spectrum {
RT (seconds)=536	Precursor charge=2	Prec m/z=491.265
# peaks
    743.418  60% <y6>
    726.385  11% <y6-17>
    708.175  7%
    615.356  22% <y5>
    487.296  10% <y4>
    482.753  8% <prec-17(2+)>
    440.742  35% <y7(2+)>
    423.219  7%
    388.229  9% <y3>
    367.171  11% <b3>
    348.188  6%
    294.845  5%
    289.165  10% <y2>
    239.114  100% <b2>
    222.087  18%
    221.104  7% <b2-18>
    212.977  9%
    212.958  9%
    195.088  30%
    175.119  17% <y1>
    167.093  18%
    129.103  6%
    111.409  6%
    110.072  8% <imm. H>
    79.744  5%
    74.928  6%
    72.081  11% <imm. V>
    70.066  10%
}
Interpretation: THQQVVNR
Certainty: 99%
Modified residues: none
Calculated monoisotopic mass: 980.5152 Da
Cleavages seen: 7 of 7
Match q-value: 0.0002
From protein: Na(+)/H(+) exchange regulatory cofactor NHE-RF1 (NHERF1, Q3SZK8)
Precursor neutral mass: 980.515 Da
Residues whose order the peaks leave open: none

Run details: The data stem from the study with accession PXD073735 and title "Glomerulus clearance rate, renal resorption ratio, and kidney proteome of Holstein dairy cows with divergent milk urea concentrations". The biological source of the sample is Bos taurus. Sample conditions: strain: German Holstein; material: kidney cortex and medulla; medium: total mixed ration, 15% crude protein. Cleavage enzyme: trypsin. The instrument was Q Exactive HF.